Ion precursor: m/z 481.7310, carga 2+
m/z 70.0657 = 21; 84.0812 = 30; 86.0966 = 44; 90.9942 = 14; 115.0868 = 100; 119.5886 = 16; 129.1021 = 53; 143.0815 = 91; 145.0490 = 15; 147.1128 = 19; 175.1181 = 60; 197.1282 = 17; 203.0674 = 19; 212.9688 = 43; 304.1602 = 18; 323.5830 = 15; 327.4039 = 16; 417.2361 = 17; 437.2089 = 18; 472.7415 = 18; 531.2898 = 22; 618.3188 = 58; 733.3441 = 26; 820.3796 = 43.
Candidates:
- AASDSNLER, probability 0.99
Modifications: none
Theoretical neutral mass: 961.4465 Da
Matched intensity: 63%
Cleavages seen: 6 of 8
Organism: Bos taurus
Measured neutral mass: 961.447 Da
Matched peaks: 115.0868: a2, 143.0815: b2, 175.1181: y1, 618.3188: y5, 86.0966: Imm-L/I, 820.3796: y7, 733.3441: y6, 531.2898: y4, 203.0674: int. SD, 304.1602: y2, 437.2089: y8-H2O++

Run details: Sample from Bos taurus. The sample: strain: German Holstein; material: kidney cortex and medulla; medium: total mixed ration, 15% crude protein. The digestion used trypsin. The spectra were recorded on Q Exactive HF.